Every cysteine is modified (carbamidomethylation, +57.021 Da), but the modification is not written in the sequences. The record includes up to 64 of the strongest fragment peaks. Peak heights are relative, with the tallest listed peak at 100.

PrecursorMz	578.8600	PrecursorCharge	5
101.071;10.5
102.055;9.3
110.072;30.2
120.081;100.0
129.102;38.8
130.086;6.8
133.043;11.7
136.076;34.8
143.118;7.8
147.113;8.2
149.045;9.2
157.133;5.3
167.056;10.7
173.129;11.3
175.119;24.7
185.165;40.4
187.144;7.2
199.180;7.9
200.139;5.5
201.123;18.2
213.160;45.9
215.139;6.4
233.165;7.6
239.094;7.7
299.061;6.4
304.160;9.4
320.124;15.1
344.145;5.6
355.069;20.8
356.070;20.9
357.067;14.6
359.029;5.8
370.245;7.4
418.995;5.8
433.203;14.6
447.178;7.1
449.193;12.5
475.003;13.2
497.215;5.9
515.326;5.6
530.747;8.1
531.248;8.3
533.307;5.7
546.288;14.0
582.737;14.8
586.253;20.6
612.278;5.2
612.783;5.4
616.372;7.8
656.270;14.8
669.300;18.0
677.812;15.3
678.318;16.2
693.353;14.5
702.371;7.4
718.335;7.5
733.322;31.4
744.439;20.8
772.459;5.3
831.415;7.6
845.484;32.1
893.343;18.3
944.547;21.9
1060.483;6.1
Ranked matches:
* KGLAYCETHYNQLFGDVCFHCNR with an M+1 precursor - 0.90
Mods: only the fixed ones
Chemical formula: C125H181N37O37S3
Theoretical neutral mass: 2888.2581 Da
Share of listed intensity explained: 44%
Backbone bonds with an ion: 12 of 22
Protein match: LIM and senescent cell antigen-like-containing domain protein 1 (LIMS1, P48059)
Precursor neutral mass: 2889.264 Da (M+1 peak)
Residues the ladder does not order: K1-A4, C6-H9, Q12-L13, G15-V17, C21-N22
Assigned peaks: 175.119 y1, 449.193 y3, 586.253 y4, 733.322 y5, 893.343 y6, 447.178 y6 2+, 582.737 y9 2+, 656.270 y10 2+, 370.245 b4, 533.307 b5, 1060.483 b9, 530.747 b9 2+, 612.278 b10 2+, 669.300 b11 2+, 320.124 int FGD, 101.071 Imm-Q, 102.055 Imm-E, 110.072 Imm-H, 120.081 Imm-F, 133.043 Imm-C(cam), 136.076 Imm-Y, 531.248 b9 2+ isotope, 612.783 b10 2+ isotope

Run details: The specimen is from Homo sapiens. The protease here was trypsin. Peptides were fragmented with HCD.